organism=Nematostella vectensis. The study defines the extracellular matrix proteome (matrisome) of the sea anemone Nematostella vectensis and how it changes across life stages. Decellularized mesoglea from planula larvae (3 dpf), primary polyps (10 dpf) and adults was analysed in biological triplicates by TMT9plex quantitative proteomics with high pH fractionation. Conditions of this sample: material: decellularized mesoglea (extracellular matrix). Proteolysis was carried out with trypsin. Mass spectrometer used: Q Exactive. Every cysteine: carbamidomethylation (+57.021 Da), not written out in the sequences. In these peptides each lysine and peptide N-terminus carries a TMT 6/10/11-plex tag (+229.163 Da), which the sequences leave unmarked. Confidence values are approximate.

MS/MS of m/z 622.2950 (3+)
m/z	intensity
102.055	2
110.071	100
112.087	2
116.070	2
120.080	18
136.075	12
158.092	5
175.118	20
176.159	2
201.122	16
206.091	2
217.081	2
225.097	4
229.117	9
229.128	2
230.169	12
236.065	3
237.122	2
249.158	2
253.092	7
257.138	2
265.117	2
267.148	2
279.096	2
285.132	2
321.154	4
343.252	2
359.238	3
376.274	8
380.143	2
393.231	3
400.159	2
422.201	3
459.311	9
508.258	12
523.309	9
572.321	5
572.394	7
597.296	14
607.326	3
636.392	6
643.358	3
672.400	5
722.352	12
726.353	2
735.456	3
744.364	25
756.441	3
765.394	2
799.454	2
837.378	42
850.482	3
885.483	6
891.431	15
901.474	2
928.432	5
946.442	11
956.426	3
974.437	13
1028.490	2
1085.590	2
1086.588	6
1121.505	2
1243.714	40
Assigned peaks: {"imm(H)": 110.071, "b5": 837.378, "y6": 744.364, "y1": 175.118, "imm(F)": 120.080, "y7": 891.431, "y5": 597.296, "b6": 974.437, "b2": 508.258, "b4": 722.352, "whole tag": 230.169, "imm(Y)": 136.075, "a6": 946.442, "int. DH": 253.092, "y1-NH3": 158.092, "y2-NH3": 321.154, "int. DH-CO": 225.097, "b3": 607.326, "b6-H2O": 956.426, "b1": 393.231, "y3-NH3": 422.201, "y8": 1028.490, "int. TY-CO": 237.122, "imm(R-NH3)": 112.087, "int. HF-CO": 257.138, "int. TY": 265.117, "b7": 1121.505, "int. DHF": 400.159, "int. HF": 285.132, "y6-H2O": 726.353}
Peptide candidates:
* YDVDDHFFSATYR - very high
Modifications: only the fixed ones
Explained intensity: 67%
Bond coverage: 9 of 12
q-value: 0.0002
Protein match: Autophagy-related protein 27 (NEMVEDRAFT_v1g246640, A7SPR6)
Residues: 110-122
Measured neutral mass: 1863.863 Da
Order taken from the database: S9-Y12